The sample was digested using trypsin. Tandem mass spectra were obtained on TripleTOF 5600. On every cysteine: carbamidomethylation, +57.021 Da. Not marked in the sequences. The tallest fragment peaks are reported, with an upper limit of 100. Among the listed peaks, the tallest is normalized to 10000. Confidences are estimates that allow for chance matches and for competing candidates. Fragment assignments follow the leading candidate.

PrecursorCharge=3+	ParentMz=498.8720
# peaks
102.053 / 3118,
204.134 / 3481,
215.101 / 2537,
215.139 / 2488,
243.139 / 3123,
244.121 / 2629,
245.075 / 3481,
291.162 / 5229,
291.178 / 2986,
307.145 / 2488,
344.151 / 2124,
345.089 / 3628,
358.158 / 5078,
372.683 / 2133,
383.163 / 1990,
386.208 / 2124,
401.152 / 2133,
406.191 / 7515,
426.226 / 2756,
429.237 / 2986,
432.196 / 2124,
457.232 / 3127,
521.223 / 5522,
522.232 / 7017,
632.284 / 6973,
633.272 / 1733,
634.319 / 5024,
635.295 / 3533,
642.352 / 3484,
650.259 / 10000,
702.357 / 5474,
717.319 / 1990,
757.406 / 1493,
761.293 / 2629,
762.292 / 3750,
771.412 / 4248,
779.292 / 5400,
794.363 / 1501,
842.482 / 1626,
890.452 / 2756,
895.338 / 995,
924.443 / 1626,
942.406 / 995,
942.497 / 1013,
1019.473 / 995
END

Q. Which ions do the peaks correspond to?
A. 204.13 y2; 291.16 y3; 406.19 y4; 521.22 y5; 650.26 y6; 779.29 y7; 243.14 b2; 358.16 b3; 457.23 b4; 761.29 y7-H2O; 762.29 y7-NH3; 215.14 a2; 102.05 E immonium

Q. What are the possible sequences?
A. IEDVGSDEEDDSGK (0.99)

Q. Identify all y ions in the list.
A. y2, y3, y4, y5, y6 and y7.

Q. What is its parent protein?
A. Heat shock protein HSP 90-beta (HSP90AB1, P08238), residues 250 to 263; it is shared, with other genes numbering 1.

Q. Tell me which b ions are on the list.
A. b2, b3 and b4.